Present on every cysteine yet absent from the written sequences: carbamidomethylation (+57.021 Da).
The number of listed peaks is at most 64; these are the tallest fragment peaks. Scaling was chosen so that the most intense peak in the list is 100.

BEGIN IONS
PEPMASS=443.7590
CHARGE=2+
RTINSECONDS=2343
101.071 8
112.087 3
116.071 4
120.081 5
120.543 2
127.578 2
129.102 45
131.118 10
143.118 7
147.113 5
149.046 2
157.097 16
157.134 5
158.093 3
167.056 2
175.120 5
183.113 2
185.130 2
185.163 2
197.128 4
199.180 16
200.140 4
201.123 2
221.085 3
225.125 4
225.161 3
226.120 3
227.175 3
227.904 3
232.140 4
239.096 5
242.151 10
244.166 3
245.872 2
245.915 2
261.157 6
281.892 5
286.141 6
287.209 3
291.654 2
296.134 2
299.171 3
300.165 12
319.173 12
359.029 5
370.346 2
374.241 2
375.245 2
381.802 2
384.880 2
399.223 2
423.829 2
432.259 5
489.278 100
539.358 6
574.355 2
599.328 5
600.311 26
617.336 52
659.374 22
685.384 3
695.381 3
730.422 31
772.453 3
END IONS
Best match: GVLQGLSGR
Certainty: 0.99
Chemical formula: C37H67N13O12
Calculated monoisotopic mass: 885.5032 Da
Bonds covered: 7 of 8
Neutral mass: 885.503 Da
Order taken from the database: G1-V2
Peak annotations: immonium Q = 101.071, immonium R-NH3 = 112.087, a2 = 129.102, b2 = 157.097, y1-NH3 = 158.093, y1 = 175.120, internal LS-H2O = 183.113, internal LS = 201.123, y2 = 232.140, internal LQ = 242.151, internal LQG = 299.171, y6-H2O^2 = 300.165, y3 = 319.173, y4 = 432.259, y5 = 489.278, y6-H2O = 599.328, y6-NH3 = 600.311, y6 = 617.336, y7 = 730.422

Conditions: Organism: Homo sapiens. The study searched for the target antigen of PLA2R-negative de novo membranous nephropathy in kidney allografts by laser microdissection of glomeruli and mass spectrometry. Glomeruli from de novo membranous nephropathy cases with concurrent antibody-mediated rejection were analysed. Sample conditions: material: kidney allograft glomeruli (laser-microdissected, FFPE). The enzyme used for digestion was trypsin. Data were collected on Q Exactive.